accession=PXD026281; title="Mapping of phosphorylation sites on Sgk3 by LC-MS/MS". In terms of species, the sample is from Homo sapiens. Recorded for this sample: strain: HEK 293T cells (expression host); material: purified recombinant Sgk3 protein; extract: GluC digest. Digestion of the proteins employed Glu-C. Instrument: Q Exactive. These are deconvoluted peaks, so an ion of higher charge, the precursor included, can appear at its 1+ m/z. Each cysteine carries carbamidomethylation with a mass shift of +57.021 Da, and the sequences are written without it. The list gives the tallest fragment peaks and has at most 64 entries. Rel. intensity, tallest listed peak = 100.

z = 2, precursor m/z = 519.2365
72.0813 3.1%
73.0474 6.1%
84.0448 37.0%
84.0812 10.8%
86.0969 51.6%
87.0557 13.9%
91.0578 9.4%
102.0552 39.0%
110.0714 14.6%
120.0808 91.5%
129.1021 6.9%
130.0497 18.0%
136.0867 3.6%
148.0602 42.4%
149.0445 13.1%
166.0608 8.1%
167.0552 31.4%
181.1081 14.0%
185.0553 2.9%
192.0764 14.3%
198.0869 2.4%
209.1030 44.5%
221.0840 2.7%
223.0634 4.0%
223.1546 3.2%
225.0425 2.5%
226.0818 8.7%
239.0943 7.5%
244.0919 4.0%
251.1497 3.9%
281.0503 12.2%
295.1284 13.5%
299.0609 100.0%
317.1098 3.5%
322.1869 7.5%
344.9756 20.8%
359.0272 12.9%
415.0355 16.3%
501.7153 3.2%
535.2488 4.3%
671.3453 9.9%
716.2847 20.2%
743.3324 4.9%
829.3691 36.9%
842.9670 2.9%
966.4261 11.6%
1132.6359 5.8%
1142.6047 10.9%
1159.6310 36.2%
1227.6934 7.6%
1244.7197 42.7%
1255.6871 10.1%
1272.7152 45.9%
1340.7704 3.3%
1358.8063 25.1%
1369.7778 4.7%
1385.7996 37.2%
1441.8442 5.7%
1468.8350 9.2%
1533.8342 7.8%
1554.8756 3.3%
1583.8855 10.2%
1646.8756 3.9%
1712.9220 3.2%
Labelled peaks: 148.0602 y1 +E, 295.1284 y2 +F, 716.2847 y6, 829.3691 y7 +L, 966.4261 y8 +H, 209.1030 b2 +AH, 322.1869 b3 +L, 130.0497 y1-18, 181.1081 a2, 72.0813 immonium V, 84.0448 immonium E-18, 86.0969 immonium L/I, 87.0557 immonium N, 102.0552 immonium E, 110.0714 immonium H, 120.0808 immonium F
Top hit: AHLAVNDFE, carrying a sodium ion in place of a proton (+21.982 Da) at an undetermined site, 90%
Measured neutral mass: 1036.458 Da